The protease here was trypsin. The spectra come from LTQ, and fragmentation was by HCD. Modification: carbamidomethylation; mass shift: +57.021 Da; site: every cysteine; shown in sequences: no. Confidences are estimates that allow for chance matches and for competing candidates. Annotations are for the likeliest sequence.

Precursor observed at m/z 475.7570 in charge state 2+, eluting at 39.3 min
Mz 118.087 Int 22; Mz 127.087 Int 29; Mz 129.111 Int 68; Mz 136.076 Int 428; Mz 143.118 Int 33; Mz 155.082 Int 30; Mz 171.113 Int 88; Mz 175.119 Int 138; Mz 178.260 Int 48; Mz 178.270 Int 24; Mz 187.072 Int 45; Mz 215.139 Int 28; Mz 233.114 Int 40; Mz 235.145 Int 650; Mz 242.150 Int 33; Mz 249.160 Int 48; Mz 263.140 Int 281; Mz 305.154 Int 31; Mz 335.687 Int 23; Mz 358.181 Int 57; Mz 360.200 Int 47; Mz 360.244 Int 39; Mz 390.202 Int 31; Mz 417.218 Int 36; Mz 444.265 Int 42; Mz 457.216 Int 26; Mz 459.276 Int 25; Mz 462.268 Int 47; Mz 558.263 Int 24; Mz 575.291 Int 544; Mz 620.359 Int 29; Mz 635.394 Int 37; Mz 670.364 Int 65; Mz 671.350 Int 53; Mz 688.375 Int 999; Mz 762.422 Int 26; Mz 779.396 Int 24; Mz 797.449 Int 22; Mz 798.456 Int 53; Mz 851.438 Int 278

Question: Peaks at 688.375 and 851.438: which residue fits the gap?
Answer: The residue matching the gap of 163.063 is tyrosine (Y), residue mass 163.063.

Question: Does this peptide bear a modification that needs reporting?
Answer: No, nothing to report.

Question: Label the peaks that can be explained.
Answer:
y1 +R 175.119
y3 +GQ 360.200
y5 +TN 575.291
y6 +L 688.375
y7 +Y 851.438
b2 +VY 263.140
y4-NH3 457.216
y5-NH3 558.263
y6-H2O 670.364
y6-NH3 671.350
y6-H2O^2 335.687
y7-H2O^2 417.218
a2 235.145
internal LT 215.139
Imm-Y 136.076

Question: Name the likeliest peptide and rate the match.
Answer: VYLTNGQR
Certainty: 0.99